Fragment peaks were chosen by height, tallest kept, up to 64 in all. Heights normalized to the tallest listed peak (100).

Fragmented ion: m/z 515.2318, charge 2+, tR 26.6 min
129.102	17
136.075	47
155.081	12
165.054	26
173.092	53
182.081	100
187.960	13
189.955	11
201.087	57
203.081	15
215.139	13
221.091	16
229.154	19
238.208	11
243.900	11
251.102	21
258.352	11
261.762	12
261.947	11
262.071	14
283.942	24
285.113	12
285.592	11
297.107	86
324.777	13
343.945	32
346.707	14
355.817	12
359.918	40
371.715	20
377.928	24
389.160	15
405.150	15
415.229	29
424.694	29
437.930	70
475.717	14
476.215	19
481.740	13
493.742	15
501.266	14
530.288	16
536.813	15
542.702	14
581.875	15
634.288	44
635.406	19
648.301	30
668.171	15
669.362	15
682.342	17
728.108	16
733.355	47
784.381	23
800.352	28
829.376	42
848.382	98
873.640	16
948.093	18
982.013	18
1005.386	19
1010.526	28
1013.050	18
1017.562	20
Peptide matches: {"AEM(+15.99)KSAVDY": "99%"}
Modified residues: oxidation on M3
Precursor mass error: +0.6 ppm
Cleavages seen: 6 of 8
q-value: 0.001
Protein: YTH domain-containing family protein 2 (YTHDF2, Q9Y5A9)
Residues: 471-479
Measured neutral mass: 1028.449 Da
Order taken from the database: A1-E2, S5-A6
What each peak is: imm(Y) (136.075), a2 (173.092), y1 (182.081), b2 (201.087), y2 (297.107), b8^2 (424.694), b4 (476.215), b6 (634.288), y6 (682.342), b7 (733.355), b8-CH4SO (784.381), y7 (829.376), b8 (848.382)

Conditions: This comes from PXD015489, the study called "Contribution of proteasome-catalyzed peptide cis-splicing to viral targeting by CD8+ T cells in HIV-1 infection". Derived from Homo sapiens. Experimental condition: strain: C8166; material: T cell line cells; treatment: HIV-1 IIIB infection; extract: HLA class I-bound peptides (W6/32 immunoprecipitation). No protease step here; the peptides were measured undigested. Which instrument? Orbitrap Fusion Lumos.